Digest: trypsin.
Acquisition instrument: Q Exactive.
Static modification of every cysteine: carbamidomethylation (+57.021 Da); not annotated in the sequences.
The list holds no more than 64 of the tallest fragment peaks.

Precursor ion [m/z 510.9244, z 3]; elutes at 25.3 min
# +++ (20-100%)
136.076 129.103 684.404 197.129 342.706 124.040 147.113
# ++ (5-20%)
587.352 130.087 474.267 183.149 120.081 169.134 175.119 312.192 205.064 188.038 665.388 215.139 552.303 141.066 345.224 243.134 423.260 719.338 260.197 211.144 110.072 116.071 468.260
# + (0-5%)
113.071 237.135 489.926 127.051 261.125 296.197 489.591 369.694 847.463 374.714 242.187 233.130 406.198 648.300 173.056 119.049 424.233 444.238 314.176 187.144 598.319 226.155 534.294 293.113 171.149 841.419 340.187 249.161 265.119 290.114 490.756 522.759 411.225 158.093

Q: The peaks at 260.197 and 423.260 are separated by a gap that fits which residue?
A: Delta = 163.063; match: tyrosine (Y) (residue mass 163.063).

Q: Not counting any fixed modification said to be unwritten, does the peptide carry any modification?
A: The answer is yes: oxidation on M2 and oxidation on M8.

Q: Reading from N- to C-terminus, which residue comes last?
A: K, that is, lysine.

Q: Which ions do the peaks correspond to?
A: 147.113: y1 | 260.197: y2 | 423.260: y3 | 552.303: y4 | 665.388: y5 | 205.064: b2 | 648.300: b6 | 719.338: b7 | 129.103: y1-H2O | 130.087: y1-NH3 | 242.187: y2-H2O | 534.294: y4-H2O | 141.066: b2-CH4SO | 489.591: precursor-CH4SO(3+) | 406.198: int LEY | 136.076: imm Y | 489.926: precursor-CH4SO(3+)+i

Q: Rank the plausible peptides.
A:
1. GM(+15.99)LKDSAM(+15.99)LEYLK, secure

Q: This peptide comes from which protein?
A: Ezrin (Ezr, P26040), residues 181 to 193.

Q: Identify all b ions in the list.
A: b2, b6 and b7.

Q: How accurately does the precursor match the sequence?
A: A theoretical m/z of 510.9229 puts the error at +2.9 ppm.

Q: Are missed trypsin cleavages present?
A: 1 missed: after K4.